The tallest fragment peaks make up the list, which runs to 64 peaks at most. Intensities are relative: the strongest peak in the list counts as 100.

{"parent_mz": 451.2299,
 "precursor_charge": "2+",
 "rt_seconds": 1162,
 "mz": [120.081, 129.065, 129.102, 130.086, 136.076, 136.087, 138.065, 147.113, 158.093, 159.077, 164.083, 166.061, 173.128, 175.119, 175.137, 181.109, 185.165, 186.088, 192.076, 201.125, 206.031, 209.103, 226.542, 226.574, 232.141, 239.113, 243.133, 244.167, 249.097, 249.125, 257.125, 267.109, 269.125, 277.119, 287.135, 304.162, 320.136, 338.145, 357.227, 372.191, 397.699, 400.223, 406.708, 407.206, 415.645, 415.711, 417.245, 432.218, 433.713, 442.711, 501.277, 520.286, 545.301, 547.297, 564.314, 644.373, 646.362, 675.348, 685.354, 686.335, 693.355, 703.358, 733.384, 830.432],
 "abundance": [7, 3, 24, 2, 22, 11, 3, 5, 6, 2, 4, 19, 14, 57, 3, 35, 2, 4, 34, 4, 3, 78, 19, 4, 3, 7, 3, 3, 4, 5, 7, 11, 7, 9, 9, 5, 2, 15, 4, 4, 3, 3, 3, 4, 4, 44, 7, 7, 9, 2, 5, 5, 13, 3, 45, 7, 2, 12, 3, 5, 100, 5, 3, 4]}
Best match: AHEFLER
Match probability: 50%
Alternatives: AHEFIER (prob. 50%)
Neutral mass: 900.445 Da
Peak labels, assuming the first:
ion	m/z
y1	175.119
y2	304.162
y3	417.245
y4	564.314
y5	693.355
y6++	415.711
b2	209.103
b3	338.145
y1-NH3	158.093
y2-NH3	287.135
y3-NH3	400.223
y5-H2O	675.348
y6-H2O++	406.708
b3-H2O	320.136
a2	181.109
precursor-NH3++	442.711
int. HE-CO	239.113
int. LE	243.133
int. HE-H2O	249.097
int. EF-CO	249.125
int. HE	267.109
int. EF	277.119
Imm-F	120.081

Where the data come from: The sample comes from Fervidobacterium changbaicum. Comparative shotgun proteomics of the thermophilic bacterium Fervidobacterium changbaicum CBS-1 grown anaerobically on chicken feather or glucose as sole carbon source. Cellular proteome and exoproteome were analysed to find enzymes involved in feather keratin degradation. Conditions of this sample: strain: CBS-1; genome: CP026721. Cleavage enzyme: trypsin. Recorded on Orbitrap Exploris 480.